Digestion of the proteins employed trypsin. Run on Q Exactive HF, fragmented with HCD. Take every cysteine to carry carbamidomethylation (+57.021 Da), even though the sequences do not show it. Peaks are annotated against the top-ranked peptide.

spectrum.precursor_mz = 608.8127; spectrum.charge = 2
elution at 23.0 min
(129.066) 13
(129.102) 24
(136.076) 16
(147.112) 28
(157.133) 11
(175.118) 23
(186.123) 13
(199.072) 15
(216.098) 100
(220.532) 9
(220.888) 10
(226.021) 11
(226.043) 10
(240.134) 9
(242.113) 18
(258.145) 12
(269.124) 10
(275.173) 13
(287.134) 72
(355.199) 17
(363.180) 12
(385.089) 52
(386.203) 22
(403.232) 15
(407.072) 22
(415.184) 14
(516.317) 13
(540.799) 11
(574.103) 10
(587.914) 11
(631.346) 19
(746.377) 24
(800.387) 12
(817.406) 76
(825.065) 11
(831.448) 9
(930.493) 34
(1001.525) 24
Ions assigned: 129.102 = y1-H2O+ | 147.112 = y1+ | 199.072 = b2-NH3+ | 216.098 = b2+ | 258.145 = y2-NH3+ | 269.124 = b3-H2O+ | 275.173 = y2+ | 287.134 = b3+ | 386.203 = y3-NH3+ | 403.232 = y3+ | 415.184 = internal LADD | 516.317 = y4+ | 631.346 = y5+ | 746.377 = y6+ | 800.387 = y7-NH3+ | 817.406 = y7+ | 930.493 = y8+ | 1001.525 = y9+
What it could be: {"TNALADDIQQK": 0.99}
Molecular formula: C50H85N15O20 | Error: +1.1 ppm | Intensity explained: 64% | Bonds covered: 9 of 10 | Order taken from the database: T1-N2